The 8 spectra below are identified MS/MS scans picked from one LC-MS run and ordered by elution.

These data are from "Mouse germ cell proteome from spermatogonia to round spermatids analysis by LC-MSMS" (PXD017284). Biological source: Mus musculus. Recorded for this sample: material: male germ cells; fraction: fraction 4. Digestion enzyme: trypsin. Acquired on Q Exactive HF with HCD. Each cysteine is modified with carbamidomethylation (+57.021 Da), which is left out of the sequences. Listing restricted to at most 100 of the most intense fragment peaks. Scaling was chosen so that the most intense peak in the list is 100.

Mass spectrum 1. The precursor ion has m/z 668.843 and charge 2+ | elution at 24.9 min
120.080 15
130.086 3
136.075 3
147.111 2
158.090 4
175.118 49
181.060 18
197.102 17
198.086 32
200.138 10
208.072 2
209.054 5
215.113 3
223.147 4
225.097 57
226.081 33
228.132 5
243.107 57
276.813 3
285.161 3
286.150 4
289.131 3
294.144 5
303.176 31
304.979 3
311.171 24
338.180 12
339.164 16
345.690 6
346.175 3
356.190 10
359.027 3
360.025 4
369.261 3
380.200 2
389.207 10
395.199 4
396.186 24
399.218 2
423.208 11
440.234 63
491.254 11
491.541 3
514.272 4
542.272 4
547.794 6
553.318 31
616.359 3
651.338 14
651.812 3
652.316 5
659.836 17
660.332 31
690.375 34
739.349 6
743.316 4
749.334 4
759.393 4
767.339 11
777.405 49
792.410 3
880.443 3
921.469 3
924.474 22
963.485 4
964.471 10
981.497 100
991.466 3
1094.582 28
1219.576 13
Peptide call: QNIGFSHLHQR
ID confidence: 0.99
Elemental formula: C58H89N21O16; Calculated monoisotopic mass: 1335.6796 Da
Annotated peaks: 120.080 (Imm-F), 158.090 (y1-17), 175.118 (y1), 200.138 (int(NI-28)), 215.113 (a2), 225.097 (b2-18), 226.081 (b2-17), 228.132 (int(NI)), 243.107 (b2), 286.150 (y2-17), 303.176 (y2), 338.180 (b3-18), 339.164 (b3-17), 345.690 (y5(2+)), 356.190 (b3), 380.200 (y6-18(2+)), 389.207 (y6(2+)), 395.199 (b4-18), 396.186 (b4-17), 423.208 (y3-17), 440.234 (y3), 491.254 (y8(2+)), 542.272 (b5-18), 547.794 (y9(2+)), 553.318 (y4), 659.836 (precursor-18(2+)), 660.332 (precursor-17(2+)), 690.375 (y5), 759.393 (y6-18), 767.339 (b7-17), 777.405 (y6), 924.474 (y7), 963.485 (y8-18), 964.471 (y8-17), 981.497 (y8), 1094.582 (y9)

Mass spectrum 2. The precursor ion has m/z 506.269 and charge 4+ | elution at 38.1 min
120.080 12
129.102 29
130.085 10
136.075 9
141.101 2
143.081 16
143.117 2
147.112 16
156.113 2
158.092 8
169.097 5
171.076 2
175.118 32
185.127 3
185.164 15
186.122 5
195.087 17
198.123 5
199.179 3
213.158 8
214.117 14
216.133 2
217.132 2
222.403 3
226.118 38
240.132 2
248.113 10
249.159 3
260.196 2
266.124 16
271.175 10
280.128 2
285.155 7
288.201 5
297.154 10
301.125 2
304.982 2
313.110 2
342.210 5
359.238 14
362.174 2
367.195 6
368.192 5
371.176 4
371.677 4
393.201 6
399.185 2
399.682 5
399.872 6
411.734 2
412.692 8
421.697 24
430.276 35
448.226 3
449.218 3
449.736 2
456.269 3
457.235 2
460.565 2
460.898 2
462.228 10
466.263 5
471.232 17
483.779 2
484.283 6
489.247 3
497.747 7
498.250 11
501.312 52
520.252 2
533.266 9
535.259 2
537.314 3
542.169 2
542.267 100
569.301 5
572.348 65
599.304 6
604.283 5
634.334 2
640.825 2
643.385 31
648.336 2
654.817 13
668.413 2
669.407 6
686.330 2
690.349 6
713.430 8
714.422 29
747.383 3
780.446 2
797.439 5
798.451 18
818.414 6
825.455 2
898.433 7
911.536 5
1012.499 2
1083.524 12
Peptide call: HGAPGPSHTVAAPQAAAAAALR
ID confidence: 0.99
Elemental formula: C87H140N30O26; Calculated monoisotopic mass: 2021.0555 Da
Annotated peaks: 141.101 (int(AP-28)), 143.081 (int(AA)), 158.092 (y1-17), 169.097 (int(AP)), 175.118 (y1), 185.127 (int(AL)), 195.087 (b2), 198.123 (int(PQ-28)), 214.117 (int(AAA)), 226.118 (int(PQ)), 240.132 (int(AAP)), 248.113 (b3-18), 266.124 (b3), 271.175 (y2-17), 285.155 (int(AAAA)), 288.201 (y2), 297.154 (int(APQ)), 342.210 (y3-17), 359.238 (y3), 368.192 (int(AAPQ)), 371.176 (b8(2+)), 412.692 (b9-18(2+)), 421.697 (b9(2+)), 430.276 (y4), 460.565 (b15(3+)), 460.898 (b15(3+) M+1), 462.228 (b10-18(2+)), 471.232 (b10(2+)), 484.283 (y5-17), 497.747 (b11-18(2+)), 501.312 (y5), 533.266 (b12-18(2+)), 542.267 (b12(2+)), 572.348 (y6), 604.283 (b7), 643.385 (y7), 654.817 (b14(2+)), 714.422 (y8), 825.455 (y9-17), 1012.499 (b11), 1083.524 (b12)

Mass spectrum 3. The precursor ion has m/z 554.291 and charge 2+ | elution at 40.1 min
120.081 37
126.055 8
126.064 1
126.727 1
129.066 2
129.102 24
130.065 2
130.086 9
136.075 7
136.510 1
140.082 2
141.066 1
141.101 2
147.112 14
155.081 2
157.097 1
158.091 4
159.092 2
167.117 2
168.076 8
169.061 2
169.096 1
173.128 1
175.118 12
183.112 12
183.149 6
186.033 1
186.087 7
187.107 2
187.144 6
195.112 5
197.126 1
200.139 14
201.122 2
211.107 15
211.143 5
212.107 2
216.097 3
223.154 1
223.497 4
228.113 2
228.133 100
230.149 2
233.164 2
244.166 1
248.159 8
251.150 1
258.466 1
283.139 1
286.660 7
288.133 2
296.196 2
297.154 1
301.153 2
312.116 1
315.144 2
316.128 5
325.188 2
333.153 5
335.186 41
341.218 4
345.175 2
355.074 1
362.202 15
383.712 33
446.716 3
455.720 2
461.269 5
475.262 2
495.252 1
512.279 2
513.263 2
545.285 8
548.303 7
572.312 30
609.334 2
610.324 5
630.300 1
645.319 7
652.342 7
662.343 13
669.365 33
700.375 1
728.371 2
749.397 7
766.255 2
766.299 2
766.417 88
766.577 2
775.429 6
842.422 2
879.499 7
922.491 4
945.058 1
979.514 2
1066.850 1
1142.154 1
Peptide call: QGFLNSVNTK
ID confidence: 0.99
Elemental formula: C48H78N14O16; Calculated monoisotopic mass: 1106.5720 Da
Annotated peaks: 120.081 (Imm-F), 129.102 (y1-18), 130.086 (y1-17), 147.112 (y1), 158.091 (a2), 168.076 (b2-18), 169.061 (b2-17), 186.087 (b2), 230.149 (y2-18), 248.159 (y2), 315.144 (b3-18), 316.128 (b3-17), 333.153 (b3), 345.175 (y3-17), 362.202 (y3), 461.269 (y4), 545.285 (precursor-18(2+)), 548.303 (y5), 645.319 (y6-17), 662.343 (y6), 728.371 (b7-18), 775.429 (y7), 922.491 (y8), 979.514 (y9)
Probably mixed in: INIPPPSVNR, 2+, precursor 553.82. Ions: 175.118 (y1), 228.133 (b2), 341.218 (b3), 475.262 (y4), 572.312 (y5), 669.365 (y6), 766.417 (y7), 879.499 (y8)

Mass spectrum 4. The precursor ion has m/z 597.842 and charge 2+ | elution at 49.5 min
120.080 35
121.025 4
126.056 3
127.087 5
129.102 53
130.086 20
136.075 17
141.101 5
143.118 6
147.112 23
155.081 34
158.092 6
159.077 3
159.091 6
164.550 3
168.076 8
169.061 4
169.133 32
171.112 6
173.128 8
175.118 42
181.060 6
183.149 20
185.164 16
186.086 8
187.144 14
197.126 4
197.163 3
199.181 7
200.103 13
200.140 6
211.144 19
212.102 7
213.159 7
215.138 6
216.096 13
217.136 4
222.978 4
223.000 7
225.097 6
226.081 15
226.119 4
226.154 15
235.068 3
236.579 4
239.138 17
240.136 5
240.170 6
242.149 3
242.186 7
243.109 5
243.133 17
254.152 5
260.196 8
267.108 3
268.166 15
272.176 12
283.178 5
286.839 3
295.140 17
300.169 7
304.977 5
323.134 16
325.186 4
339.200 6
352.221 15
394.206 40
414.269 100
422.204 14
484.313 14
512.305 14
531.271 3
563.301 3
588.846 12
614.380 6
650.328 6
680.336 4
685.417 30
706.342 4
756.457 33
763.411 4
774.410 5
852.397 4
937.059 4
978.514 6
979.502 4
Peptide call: QGGPVAASIPGIK
ID confidence: 0.99
Elemental formula: C53H91N15O16; Calculated monoisotopic mass: 1193.6768 Da
Annotated peaks: 129.102 (y1-18), 130.086 (y1-17), 147.112 (y1), 158.092 (a2), 168.076 (b2-18), 169.061 (b2-17), 186.086 (b2), 212.102 (int(GGP)), 225.097 (b3-18), 226.081 (b3-17), 242.149 (int(VAA)), 242.186 (y2-18), 243.109 (b3), 260.196 (y2), 268.166 (int(PVA)), 323.134 (b4-17), 325.186 (int(GPVA)), 339.200 (int(PVAA)), 414.269 (y4), 422.204 (b5-17), 588.846 (precursor-18(2+)), 614.380 (y6), 650.328 (b8-18), 685.417 (y7), 756.457 (y8), 763.411 (b9-18)

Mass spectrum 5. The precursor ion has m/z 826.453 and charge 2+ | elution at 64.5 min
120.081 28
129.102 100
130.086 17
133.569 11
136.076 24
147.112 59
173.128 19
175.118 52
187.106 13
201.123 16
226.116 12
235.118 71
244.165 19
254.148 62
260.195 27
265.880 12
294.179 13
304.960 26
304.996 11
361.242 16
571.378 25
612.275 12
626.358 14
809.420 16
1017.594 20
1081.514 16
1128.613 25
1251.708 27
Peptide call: ASLEPHTMLTPLTLK
ID confidence: 0.90
Elemental formula: C74H126N18O22S; Calculated monoisotopic mass: 1650.9015 Da
Annotated peaks: 129.102 (y1-18), 130.086 (y1-17), 147.112 (y1), 244.165 (a3), 254.148 (b3-18), 260.195 (y2), 361.242 (y3), 571.378 (y5), 626.358 (y11(2+)), 1017.594 (y9), 1251.708 (y11)

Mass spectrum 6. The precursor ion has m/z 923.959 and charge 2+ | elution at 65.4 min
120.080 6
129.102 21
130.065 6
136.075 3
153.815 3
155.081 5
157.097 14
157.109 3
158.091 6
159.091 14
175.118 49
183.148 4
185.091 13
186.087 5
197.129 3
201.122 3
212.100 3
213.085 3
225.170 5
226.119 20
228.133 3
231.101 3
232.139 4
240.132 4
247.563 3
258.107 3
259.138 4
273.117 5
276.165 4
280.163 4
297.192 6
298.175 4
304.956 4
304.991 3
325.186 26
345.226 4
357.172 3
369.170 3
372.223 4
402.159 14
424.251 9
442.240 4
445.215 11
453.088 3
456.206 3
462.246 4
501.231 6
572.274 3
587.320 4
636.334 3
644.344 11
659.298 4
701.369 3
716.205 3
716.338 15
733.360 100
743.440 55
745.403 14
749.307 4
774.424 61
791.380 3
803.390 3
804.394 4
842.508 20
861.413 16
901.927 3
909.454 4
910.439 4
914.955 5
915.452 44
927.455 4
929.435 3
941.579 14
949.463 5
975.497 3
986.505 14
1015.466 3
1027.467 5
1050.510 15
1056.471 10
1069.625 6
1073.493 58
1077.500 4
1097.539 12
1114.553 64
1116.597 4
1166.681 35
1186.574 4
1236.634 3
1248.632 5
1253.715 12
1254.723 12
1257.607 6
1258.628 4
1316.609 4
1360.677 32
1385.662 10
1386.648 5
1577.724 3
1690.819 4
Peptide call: RLNFSDQPDLAQWTR
ID confidence: 0.99
Elemental formula: C81H123N25O25; Calculated monoisotopic mass: 1845.9122 Da
Annotated peaks: 120.080 (Imm-F), 157.109 (y1-18), 158.091 (y1-17), 159.091 (Imm-W), 175.118 (y1), 185.091 (int(PD-28)), 213.085 (int(PD)), 226.119 (int(QP)), 228.133 (int(LN)), 259.138 (y2-17), 276.165 (y2), 445.215 (y3-17), 462.246 (y3), 716.338 (b6-17), 733.360 (b6), 774.424 (y6), 861.413 (b7), 914.955 (precursor-18(2+)), 915.452 (precursor-17(2+)), 986.505 (y8), 1056.471 (b9-17), 1073.493 (b9), 1097.539 (y9-17), 1114.553 (y9), 1186.574 (b10), 1257.607 (b11), 1316.609 (y11), 1385.662 (b12), 1577.724 (y13), 1690.819 (y14)

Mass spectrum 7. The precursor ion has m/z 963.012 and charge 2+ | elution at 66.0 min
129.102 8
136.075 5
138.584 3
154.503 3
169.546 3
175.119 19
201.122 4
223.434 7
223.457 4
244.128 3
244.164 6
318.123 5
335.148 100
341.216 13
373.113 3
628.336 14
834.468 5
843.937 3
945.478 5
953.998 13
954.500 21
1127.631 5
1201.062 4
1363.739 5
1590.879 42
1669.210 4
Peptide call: QELSSPRPQLLLLDCR
ID confidence: 0.90
Elemental formula: C82H141N25O26S; Calculated monoisotopic mass: 1924.0200 Da
Annotated peaks: 175.119 (y1), 201.122 (int(LS)), 318.123 (y2-17), 335.148 (y2), 834.468 (y14(2+)), 953.998 (precursor-18(2+)), 954.500 (precursor-17(2+)), 1127.631 (y9), 1363.739 (y11-17), 1590.879 (b14)

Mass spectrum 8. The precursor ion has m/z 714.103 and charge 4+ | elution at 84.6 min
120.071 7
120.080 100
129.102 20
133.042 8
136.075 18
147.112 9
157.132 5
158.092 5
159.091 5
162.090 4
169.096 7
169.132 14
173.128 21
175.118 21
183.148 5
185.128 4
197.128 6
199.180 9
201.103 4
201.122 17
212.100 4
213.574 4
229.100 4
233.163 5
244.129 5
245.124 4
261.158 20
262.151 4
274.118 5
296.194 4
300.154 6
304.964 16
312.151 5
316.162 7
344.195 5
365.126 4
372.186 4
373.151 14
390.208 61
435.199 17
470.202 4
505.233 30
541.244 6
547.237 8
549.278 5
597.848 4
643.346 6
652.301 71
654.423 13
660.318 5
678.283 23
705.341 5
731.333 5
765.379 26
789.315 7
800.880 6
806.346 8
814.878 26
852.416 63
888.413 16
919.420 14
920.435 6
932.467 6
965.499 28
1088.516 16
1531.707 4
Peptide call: KQDASEKDSVPMGSPAFLLSLFDGGTR
ID confidence: 0.90
Elemental formula: C124H197N33O42S; Calculated monoisotopic mass: 2852.4015 Da
Annotated peaks: 120.080 (b2-18(2+)), 158.092 (y1-17), 169.096 (int(PA)), 169.132 (int(VP-28)), 173.128 (int(LS-28)), 175.118 (y1), 197.128 (int(VP)), 201.103 (int(PM-28)), 201.122 (int(LS)), 229.100 (int(PM)), 233.163 (int(FL-28)), 244.129 (int(KD)), 261.158 (int(FL)), 316.162 (y3-17), 344.195 (a3), 372.186 (b3), 373.151 (int(PMGS)), 390.208 (y4), 470.202 (int(PMGSP)), 505.233 (y5), 541.244 (int(PMGSPA)), 652.301 (y6), 765.379 (y7), 814.878 (b16(2+)), 852.416 (y8), 888.413 (b17(2+)), 965.499 (y9), 1088.516 (b10)
Probably mixed in: LADPVFIGFCVLQGADCGAK, 3+, precursor 713.35. Ions: 147.112 (y1), 185.128 (b2), 300.154 (b3), 435.199 (y4), 678.283 (y7), 806.346 (y8), 919.420 (y9)